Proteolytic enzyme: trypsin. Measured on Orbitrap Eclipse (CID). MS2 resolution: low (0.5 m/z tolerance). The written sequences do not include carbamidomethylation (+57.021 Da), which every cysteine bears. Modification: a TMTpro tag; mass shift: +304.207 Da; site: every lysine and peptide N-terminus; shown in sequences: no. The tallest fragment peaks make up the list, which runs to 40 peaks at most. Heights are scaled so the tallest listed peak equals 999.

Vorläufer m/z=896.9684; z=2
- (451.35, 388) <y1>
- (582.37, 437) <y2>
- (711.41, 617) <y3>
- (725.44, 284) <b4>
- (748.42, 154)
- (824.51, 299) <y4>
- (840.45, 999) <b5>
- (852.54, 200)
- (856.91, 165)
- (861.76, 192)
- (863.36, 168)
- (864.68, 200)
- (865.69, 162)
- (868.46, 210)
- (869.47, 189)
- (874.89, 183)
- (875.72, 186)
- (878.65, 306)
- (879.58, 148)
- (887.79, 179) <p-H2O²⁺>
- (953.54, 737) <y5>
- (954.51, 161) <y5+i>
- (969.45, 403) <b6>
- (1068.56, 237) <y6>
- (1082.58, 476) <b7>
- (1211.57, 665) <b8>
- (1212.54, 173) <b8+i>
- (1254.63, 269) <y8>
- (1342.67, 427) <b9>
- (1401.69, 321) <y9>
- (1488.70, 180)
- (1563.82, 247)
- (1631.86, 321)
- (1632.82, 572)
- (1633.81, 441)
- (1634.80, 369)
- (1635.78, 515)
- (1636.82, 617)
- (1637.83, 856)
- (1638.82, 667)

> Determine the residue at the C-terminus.
Lysine [K].

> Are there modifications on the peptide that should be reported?
No, nothing to report.

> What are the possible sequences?
SFGEDEIEMK [firm]

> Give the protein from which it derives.
Putative rhophilin-2-like protein RHPN2P1 (RHPN2P1, A8MT19), residues 477 to 486 (shared; other genes: 1).

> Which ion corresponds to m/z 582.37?
That's y2 at m/z 582.37, in other words the last 2 residues (MK), charge 1+.

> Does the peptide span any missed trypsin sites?
No missed sites.